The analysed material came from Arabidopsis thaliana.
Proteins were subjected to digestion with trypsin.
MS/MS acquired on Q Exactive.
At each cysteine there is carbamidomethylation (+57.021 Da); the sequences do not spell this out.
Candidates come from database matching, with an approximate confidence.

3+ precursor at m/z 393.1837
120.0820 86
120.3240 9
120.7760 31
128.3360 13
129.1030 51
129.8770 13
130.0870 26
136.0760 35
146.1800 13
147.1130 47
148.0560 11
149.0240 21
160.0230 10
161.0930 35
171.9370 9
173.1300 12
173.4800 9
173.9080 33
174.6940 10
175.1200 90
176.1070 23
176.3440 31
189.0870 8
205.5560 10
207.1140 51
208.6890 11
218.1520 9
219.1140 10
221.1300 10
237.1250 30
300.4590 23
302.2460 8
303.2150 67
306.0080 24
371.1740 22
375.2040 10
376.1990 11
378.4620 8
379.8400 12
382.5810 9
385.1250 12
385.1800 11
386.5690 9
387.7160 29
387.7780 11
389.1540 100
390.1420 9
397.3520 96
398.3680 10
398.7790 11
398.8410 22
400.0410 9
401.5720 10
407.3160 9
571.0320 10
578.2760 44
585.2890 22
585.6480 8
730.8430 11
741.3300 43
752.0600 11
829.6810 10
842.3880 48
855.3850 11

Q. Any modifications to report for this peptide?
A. Nope.

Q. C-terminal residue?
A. The residue is arginine (R).

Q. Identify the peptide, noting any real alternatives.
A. TSFTYCDKR (prob. 0.99)

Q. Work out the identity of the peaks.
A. 120.0820 -> Imm-F; 136.0760 -> Imm-Y; 161.0930 -> a2; 175.1200 -> y1; 189.0870 -> b2; 303.2150 -> y2; 371.1740 -> y5++; 578.2760 -> y4; 741.3300 -> y5; 842.3880 -> y6